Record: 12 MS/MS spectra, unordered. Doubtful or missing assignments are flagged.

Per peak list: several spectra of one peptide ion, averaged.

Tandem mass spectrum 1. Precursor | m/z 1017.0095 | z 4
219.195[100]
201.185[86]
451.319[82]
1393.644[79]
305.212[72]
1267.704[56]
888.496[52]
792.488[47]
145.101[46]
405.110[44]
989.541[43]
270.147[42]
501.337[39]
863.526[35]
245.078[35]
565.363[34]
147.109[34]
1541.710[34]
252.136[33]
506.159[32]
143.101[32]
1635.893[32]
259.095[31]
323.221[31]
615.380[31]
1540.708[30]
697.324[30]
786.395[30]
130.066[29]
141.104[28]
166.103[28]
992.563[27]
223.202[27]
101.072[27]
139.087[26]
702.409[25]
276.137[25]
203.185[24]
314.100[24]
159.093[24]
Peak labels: 451.319 y1, 565.363 y2, 792.488 y4, 863.526 y5, 992.563 y6, 1267.704 y9, 1635.893 y13, 501.337 b2, 615.380 b3, 702.409 b4, 888.496 b5, 989.541 b6, 1393.644 b9, 1540.708 b10, 245.078 internal ED, 252.136 internal PTA-H2O, 270.147 internal PTA, 276.137 internal FQ, 405.110 internal C[Carbamidomethyl]ED, 506.159 internal TC[Carbamidomethyl]ED, 101.072 immonium Q, 159.093 immonium W, 305.212 whole tag, 1541.710 b10 isotope
Leading candidate: [iTRAQ8plex]-PVNSWTC[Carbamidomethyl]EDFLAVDESFQPTAVGFAEALNNK[iTRAQ8plex] 90%
Modifications: an iTRAQ 8-plex tag on the N-terminus, carbamidomethylation on C7 and an iTRAQ 8-plex tag on K31

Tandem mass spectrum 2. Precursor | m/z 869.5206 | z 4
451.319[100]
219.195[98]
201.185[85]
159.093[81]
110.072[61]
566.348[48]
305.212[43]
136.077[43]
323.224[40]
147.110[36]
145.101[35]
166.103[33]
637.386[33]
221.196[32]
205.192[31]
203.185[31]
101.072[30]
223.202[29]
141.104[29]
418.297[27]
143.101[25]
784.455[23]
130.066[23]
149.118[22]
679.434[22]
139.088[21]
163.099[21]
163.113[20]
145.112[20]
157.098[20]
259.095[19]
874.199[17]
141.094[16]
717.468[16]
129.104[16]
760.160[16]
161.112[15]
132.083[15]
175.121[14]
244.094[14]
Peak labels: 451.319 y1, 566.348 y2, 637.386 y3, 784.455 y4, 418.297 b1, 717.468 b11+++, 760.160 b13+++, 874.199 b16+++, 101.072 immonium Q, 305.212 whole tag
Leading candidate: [iTRAQ8plex]-LGIK[iTRAQ8plex]LDK[iTRAQ8plex]DQLIAGVQDAFADK[iTRAQ8plex] 90%
Modifications: an iTRAQ 8-plex tag on the N-terminus, an iTRAQ 8-plex tag on K4, an iTRAQ 8-plex tag on K7 and an iTRAQ 8-plex tag on K21

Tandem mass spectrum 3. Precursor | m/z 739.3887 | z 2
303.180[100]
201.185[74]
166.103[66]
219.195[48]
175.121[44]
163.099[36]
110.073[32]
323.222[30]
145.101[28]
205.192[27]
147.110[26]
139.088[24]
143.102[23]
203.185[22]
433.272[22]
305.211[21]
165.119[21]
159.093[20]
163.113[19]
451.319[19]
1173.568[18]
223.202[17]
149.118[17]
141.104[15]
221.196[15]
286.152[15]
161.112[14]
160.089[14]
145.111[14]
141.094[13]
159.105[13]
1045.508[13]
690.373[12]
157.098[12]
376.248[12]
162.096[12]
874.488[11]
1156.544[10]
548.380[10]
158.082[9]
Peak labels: 175.121 y1, 303.180 y2, 1045.508 y9, 433.272 b1, 690.373 b4, 874.488 b6, 286.152 y2-NH3, 159.093 immonium W, 305.211 whole tag
Leading candidate: [iTRAQ8plex]-QGAELAWDQR 99%
Modifications: an iTRAQ 8-plex tag on the N-terminus

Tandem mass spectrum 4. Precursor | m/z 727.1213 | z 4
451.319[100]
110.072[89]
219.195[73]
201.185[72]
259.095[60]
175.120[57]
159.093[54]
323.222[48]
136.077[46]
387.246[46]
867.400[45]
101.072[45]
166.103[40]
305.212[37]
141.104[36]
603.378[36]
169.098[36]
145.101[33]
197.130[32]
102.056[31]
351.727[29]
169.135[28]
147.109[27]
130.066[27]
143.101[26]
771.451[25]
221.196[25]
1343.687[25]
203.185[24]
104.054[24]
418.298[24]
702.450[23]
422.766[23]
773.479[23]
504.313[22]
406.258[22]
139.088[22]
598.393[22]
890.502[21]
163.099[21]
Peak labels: 175.120 y1, 867.400 y7, 406.258 b1, 890.502 b5-H2O, 101.072 immonium Q, 102.056 immonium E, 110.072 immonium H, 159.093 immonium W, 305.212 whole tag
Leading candidate: [iTRAQ8plex]-TWQTSLSLQSFNLEVPVDDHER 60%

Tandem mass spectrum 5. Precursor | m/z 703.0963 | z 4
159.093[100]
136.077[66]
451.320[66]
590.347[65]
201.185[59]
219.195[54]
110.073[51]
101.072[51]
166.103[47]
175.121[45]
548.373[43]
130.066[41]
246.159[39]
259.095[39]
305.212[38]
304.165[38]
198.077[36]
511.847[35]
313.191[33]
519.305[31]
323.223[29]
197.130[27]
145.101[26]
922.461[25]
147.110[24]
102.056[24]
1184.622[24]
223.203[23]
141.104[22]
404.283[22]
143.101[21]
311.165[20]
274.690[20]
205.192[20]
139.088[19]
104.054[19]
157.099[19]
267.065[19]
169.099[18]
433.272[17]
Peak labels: 175.121 y1, 304.165 y2, 1184.622 y10, 433.272 b1, 922.461 b5, 101.072 immonium Q, 102.056 immonium E, 110.073 immonium H, 159.093 immonium W, 305.212 whole tag
Leading candidate: [iTRAQ8plex]-QSSWEWNFGQAPAFSHLLDER 90%
Modifications: an iTRAQ 8-plex tag on the N-terminus

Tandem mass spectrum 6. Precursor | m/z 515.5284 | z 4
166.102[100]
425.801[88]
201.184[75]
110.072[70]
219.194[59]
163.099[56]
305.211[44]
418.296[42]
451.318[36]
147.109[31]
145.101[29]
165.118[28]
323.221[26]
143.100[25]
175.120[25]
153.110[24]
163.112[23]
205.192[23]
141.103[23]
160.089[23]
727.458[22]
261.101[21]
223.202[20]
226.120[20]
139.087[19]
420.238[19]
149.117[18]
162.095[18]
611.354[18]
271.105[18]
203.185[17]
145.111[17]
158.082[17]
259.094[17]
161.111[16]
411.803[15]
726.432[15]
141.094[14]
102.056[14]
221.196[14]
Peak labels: 271.105 y2, 418.296 b1, 425.801 b2++, 102.056 immonium E, 110.072 immonium H, 305.211 whole tag
Leading candidate: [iTRAQ8plex]-LK[iTRAQ8plex]PQTPEEEQHD 90%
Modifications: an iTRAQ 8-plex tag on the N-terminus and an iTRAQ 8-plex tag on K2

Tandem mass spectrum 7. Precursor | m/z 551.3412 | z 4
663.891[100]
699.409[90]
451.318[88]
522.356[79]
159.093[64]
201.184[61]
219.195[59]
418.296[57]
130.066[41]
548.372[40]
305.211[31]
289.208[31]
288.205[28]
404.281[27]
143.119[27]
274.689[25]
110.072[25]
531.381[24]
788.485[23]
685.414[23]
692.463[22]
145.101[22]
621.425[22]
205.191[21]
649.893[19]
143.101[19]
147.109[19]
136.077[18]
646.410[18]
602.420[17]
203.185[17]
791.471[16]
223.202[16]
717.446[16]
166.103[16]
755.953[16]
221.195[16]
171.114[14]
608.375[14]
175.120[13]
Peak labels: 451.318 y1, 522.356 y2, 621.425 y3, 692.463 y4, 418.296 b1, 531.381 b2, 602.420 b3, 663.891 b9++, 699.409 b10++, 755.953 b11++, 791.471 b12++, 143.119 internal AV-CO, 171.114 internal AV, 305.211 whole tag
Leading candidate: [iTRAQ8plex]-LLAIDRDPQAIAVAK[iTRAQ8plex] 99%
Modifications: an iTRAQ 8-plex tag on the N-terminus and an iTRAQ 8-plex tag on K15

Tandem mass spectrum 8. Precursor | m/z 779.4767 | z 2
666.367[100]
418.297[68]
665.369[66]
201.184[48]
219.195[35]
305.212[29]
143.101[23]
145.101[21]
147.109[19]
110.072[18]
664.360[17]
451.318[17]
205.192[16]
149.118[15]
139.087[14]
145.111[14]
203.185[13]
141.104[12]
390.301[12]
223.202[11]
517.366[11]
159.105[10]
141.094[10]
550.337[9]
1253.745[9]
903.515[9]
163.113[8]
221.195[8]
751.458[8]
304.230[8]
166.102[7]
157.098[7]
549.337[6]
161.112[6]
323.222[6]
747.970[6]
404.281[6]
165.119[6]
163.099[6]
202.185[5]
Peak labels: 451.318 y1, 418.297 b1, 517.366 b2, 390.301 a1, 305.212 whole tag
Leading candidate: [iTRAQ8plex]-LVFDLQSK[iTRAQ8plex] 90%
Modifications: an iTRAQ 8-plex tag on the N-terminus and an iTRAQ 8-plex tag on K8

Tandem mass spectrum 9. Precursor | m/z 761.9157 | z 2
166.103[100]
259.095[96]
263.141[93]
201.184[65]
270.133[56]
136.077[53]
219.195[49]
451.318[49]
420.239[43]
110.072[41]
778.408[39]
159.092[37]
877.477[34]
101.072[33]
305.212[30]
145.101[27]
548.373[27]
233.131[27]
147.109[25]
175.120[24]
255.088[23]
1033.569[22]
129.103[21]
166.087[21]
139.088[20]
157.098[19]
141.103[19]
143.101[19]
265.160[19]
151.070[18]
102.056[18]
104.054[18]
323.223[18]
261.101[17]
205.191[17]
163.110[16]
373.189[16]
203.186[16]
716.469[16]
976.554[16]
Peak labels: 166.087 y1, 263.141 y2, 420.239 b1, 778.408 b5, 877.477 b6, 976.554 b7, 1033.569 b8, 373.189 y3-H2O, 101.072 immonium Q, 104.054 immonium M, 305.212 whole tag
Leading candidate: [iTRAQ8plex]-N[Deamidated]MVGAVVGVQPF 99%
Modifications: an iTRAQ 8-plex tag on the N-terminus and deamidation on N1

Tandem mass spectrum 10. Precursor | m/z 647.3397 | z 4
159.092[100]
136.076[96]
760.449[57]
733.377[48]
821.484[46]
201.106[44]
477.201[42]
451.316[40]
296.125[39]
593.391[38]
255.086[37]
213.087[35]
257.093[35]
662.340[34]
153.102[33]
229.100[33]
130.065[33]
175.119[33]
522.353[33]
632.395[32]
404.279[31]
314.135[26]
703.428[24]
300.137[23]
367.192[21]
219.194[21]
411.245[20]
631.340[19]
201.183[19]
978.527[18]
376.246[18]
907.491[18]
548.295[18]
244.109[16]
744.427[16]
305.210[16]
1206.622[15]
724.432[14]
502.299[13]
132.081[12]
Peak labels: 451.316 y1, 522.353 y2, 593.391 y3, 724.432 y4, 821.484 y5, 411.245 y5++, 404.279 b1, 632.395 b3, 703.428 b4, 760.449 b5, 201.106 internal PM-CO, 213.087 internal DP, 229.100 internal PM, 244.109 internal GW, 296.125 internal PDT-H2O, 300.137 internal PMA, 314.135 internal PDT, 477.201 internal PDTY, 136.076 immonium Y, 159.092 immonium W, 305.210 whole tag
Leading candidate: [iTRAQ8plex]-VEVAGWVEDPDTYPMAAK[iTRAQ8plex] 99%
Modifications: an iTRAQ 8-plex tag on the N-terminus and an iTRAQ 8-plex tag on K18

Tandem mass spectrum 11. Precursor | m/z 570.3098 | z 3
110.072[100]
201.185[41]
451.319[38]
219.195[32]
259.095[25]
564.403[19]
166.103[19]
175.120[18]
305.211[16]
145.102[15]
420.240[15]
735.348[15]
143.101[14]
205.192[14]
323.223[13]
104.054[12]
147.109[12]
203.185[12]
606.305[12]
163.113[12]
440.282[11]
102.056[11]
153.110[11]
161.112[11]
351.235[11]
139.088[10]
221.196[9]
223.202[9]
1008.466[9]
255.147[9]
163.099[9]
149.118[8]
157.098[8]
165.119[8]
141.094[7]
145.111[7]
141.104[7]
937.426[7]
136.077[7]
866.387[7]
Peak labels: 451.319 y1, 564.403 y2, 351.235 y3++, 420.240 b1, 606.305 b3, 735.348 b4, 866.387 b5, 937.426 b6, 1008.466 b7, 102.056 immonium E, 104.054 immonium M, 110.072 immonium H, 305.211 whole tag
Leading candidate: [iTRAQ8plex]-N[Deamidated]ADEMAAHLK[iTRAQ8plex] 99%
Modifications: an iTRAQ 8-plex tag on the N-terminus, deamidation on N1 and an iTRAQ 8-plex tag on K10

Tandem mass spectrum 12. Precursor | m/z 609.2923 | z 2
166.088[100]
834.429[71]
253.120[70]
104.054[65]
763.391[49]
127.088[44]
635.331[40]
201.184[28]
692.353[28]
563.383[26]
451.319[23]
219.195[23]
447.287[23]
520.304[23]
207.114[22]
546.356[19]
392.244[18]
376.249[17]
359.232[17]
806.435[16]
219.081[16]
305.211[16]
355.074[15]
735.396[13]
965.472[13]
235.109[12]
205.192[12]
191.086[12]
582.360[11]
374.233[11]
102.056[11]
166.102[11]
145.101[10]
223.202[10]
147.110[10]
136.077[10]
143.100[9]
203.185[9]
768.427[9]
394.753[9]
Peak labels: 166.088 y1, 253.120 y2, 392.244 b1, 520.304 b2, 635.331 b3, 692.353 b4, 763.391 b5, 834.429 b6, 965.472 b7, 235.109 y2-H2O, 735.396 a5, 806.435 a6, 191.086 internal MS-CO, 219.081 internal MS, 104.054 immonium M, 305.211 whole tag
Leading candidate: [iTRAQ8plex]-SQN[Deamidated]GAAMSF 99%
Modifications: an iTRAQ 8-plex tag on the N-terminus and deamidation on N3

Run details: organism=Escherichia coli. Fragmentation type: HCD.